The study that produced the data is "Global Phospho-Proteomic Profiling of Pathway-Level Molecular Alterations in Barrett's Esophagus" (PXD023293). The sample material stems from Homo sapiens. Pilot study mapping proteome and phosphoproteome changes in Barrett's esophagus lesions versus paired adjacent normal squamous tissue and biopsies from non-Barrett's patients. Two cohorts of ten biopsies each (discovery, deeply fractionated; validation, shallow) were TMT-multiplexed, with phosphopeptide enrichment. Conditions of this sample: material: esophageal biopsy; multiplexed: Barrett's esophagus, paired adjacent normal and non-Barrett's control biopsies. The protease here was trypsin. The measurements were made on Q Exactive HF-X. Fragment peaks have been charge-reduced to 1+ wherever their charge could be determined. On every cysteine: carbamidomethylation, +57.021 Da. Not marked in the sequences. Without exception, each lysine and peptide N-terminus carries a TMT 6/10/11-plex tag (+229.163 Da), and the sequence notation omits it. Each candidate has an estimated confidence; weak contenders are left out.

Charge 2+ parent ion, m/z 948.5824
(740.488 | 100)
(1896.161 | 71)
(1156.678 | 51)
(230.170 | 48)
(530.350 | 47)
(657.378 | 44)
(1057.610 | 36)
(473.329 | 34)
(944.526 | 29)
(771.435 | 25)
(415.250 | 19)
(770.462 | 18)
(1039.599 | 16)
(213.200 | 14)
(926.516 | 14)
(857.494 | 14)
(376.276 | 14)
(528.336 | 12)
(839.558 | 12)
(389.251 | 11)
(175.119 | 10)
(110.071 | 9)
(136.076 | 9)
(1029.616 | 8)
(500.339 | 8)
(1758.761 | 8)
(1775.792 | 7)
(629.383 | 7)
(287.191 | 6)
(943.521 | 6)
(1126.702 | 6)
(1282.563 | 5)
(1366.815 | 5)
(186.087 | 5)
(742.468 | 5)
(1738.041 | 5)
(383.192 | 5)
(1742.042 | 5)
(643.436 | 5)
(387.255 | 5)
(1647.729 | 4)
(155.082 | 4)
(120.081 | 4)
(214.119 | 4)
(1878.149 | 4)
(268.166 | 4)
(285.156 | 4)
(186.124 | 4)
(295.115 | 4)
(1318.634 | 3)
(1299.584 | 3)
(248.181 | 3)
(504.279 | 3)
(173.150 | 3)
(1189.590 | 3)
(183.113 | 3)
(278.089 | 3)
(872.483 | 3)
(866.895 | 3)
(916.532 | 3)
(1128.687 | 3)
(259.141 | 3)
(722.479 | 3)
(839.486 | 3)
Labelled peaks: y1 (376.276) | y2 (473.329) | y3 (530.350) | y4 (643.436) | y5 (740.488) | y6 (839.558) | y9 (1126.702) | b1 (287.191) | b2 (415.250) | b3 (528.336) | b4 (657.378) | b5 (770.462) | b6 (857.494) | b7 (944.526) | b8 (1057.610) | b9 (1156.678) | b11 (1366.815) | b6-H2O (839.486) | b7-H2O (926.516) | b8-H2O (1039.599) | a2 (387.255) | a3 (500.339) | a4 (629.383) | a5 (742.468) | a7 (916.532) | a8 (1029.616) | a9 (1128.687) | prec (1896.161) | internal GP (155.082) | internal PLG (268.166) | intact tag (230.170)
Peptide call: GQLEISSLVPLGPK
How sure: very high
Other candidates: none close
Monoisotopic mass: 1895.1497 Da; Protein match: Rho guanine nucleotide exchange factor 10-like protein (ARHGEF10L, Q9HCE6); Residues: 583-596; Species: Homo sapiens; Stretches of unproven order: none